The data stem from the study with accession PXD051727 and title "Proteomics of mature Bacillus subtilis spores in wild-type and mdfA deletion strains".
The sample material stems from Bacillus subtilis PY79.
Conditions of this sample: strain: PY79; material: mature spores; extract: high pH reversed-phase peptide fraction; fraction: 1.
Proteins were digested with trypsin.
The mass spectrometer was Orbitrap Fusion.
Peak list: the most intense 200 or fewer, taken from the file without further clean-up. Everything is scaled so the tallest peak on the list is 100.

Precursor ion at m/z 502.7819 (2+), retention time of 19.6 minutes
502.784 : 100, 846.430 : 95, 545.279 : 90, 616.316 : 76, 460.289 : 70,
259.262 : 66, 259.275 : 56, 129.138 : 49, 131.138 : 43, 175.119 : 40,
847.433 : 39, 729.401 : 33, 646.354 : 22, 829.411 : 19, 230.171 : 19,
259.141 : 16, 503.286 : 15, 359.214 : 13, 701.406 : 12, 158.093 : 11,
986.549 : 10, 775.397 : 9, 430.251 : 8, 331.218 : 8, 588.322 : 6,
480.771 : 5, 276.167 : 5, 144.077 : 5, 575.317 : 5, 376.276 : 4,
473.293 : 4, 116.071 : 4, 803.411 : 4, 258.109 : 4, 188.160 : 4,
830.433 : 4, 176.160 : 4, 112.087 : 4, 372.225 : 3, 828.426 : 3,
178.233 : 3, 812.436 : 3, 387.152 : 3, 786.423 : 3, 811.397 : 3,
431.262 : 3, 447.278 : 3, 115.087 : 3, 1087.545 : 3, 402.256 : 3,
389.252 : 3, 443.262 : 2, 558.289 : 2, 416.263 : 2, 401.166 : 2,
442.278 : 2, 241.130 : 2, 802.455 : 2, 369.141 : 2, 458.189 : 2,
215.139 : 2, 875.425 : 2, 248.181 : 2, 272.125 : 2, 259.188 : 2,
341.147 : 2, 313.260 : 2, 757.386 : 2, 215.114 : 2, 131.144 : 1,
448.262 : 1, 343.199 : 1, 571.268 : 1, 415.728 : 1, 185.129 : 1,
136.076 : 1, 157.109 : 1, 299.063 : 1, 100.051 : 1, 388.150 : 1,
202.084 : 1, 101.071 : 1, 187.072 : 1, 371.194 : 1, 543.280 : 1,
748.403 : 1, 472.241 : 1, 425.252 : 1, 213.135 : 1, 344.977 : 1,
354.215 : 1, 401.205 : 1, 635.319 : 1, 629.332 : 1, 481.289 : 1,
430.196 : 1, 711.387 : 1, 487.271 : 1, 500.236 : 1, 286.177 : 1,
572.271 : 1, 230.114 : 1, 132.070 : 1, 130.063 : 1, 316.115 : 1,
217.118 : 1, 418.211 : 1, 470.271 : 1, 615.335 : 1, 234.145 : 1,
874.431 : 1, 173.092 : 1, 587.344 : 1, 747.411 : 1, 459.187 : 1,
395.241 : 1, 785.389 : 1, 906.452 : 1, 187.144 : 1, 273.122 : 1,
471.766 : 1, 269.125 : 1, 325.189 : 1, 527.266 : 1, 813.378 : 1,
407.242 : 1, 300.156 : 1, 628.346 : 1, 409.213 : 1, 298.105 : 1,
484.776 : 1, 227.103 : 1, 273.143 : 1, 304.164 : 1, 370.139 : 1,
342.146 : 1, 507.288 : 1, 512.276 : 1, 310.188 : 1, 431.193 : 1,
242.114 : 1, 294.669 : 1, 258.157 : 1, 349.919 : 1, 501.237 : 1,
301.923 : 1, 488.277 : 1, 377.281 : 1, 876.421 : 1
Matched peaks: 175.119: y1; 276.167: y2; 389.252: y3; 460.289: y4; 575.317: y5; 646.354: y6; 359.214: b1; 430.251: b2; 545.279: b3; 616.316: b4; 729.401: b5; 157.109: y1-H2O; 158.093: y1-NH3; 258.157: y2-H2O; 259.141: y2-NH3; 372.225: y3-NH3; 442.278: y4-H2O; 443.262: y4-NH3; 558.289: y5-NH3; 628.346: y6-H2O; 629.332: y6-NH3; 527.266: b3-H2O; 711.387: b5-H2O; 812.436: b6-H2O; 331.218: a1; 402.256: a2; 588.322: a4; 701.406: a5; 502.784: p^2+; 185.129: internal-AL; 187.072: internal-AD; 187.144: internal-LT-CO; 215.139: internal-LT; 258.109: internal-ADA; 286.177: internal-ALT; 300.156: internal-DAL; 371.194: internal-ADAL; 401.205: internal-DALT; 112.087: Imm-R-NH3; 230.171: whole tag; 129.138: reporter; 131.138: reporter; 131.144: reporter; 503.286: p^2+ M+1
Top candidate: [TMT6plex]-EADALTR
Estimated probability: 99%
Modified residues: a TMT 6/10/11-plex tag on the N-terminus; Calculated mass: 1003.5501 Da; Explained intensity: 61%; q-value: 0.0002; From protein: Uncharacterized peptidase YqhT (yqhT, P54518); Protein positions: 263-269; Observed mass: 1003.549 Da; Order not fixed by the main ion series: none